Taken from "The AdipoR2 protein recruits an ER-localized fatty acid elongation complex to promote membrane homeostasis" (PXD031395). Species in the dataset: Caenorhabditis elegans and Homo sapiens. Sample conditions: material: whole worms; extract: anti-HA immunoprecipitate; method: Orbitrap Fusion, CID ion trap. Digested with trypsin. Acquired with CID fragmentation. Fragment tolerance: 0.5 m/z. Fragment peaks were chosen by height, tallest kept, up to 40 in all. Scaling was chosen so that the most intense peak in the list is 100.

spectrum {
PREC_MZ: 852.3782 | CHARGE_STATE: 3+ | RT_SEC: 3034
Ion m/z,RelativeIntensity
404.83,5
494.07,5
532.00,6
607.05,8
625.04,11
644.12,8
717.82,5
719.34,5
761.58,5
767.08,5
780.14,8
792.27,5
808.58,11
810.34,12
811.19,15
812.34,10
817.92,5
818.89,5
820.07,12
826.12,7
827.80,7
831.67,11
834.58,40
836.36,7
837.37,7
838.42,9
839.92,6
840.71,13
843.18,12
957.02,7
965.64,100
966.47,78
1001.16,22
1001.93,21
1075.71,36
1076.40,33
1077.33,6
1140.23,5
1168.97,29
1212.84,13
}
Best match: MSGEC(mmts)APN(deam)VSVSVSTSHTTISGGGSR, 0.60; none of these, 0.40
Neutral mass: 2554.113 Da
Interpreted peaks:
  767.08 y16(2+)
  810.34 y17(2+) +S
  965.64 y20(2+) +PN(deam)V
  1075.71 y22(2+) +C(mmts)A
  1168.97 y24(2+) +GE
  1212.84 y25(2+) +S
  625.04 b6
  837.37 b8 +PN(deam)
  792.27 b16(2+)
  957.02 y20-H2O(2+)